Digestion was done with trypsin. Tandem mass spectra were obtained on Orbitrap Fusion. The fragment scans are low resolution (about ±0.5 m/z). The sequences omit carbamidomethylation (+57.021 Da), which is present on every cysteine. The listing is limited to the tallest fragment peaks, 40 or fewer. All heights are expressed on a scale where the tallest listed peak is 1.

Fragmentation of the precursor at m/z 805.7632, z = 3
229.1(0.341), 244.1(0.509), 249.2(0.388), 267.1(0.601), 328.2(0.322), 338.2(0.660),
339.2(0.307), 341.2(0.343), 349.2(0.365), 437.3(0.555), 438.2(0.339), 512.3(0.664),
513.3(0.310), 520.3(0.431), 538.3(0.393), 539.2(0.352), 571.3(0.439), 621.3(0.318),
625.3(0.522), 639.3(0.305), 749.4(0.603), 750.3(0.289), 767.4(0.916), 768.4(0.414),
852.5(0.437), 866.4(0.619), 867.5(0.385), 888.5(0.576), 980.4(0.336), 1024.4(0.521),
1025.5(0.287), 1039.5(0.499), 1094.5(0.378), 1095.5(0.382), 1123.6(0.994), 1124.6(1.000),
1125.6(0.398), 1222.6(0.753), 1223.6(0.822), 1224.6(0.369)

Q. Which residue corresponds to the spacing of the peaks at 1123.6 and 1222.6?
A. Spacing 99.0 -> valine (V), residue mass 99.1.

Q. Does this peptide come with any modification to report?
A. No, none.

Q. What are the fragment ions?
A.
- 349.2: y3+ +AMK
- 512.3: y4+ +Y
- 625.3: y5+ +L
- 852.5: y7+ +NI
- 1123.6: y10+ +GTL
- 1222.6: y11+ +V
- 1039.5: y19++
- 267.1: b2+ +EH
- 338.2: b3+ +A
- 437.3: b4+ +V
- 538.3: b5+ +T
- 639.3: b6+ +T
- 767.4: b7+ +Q
- 866.4: b8+ +V
- 980.4: b9+ +N
- 1094.5: b10+ +N
- 249.2: b2-H2O+
- 520.3: b5-H2O+
- 621.3: b6-H2O+
- 749.4: b7-H2O+
- 513.3: y4+ iso1
- 768.4: b7+ iso1
- 867.5: b8+ iso1

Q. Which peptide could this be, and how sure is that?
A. EHAVTTQVNNVVGTLNILYAMK
Confidence: near certain, 99%
Alternative assignments: none

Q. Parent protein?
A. UDP-sulfoquinovose synthase (Tery_0398, Q119G0), residues 110 to 131.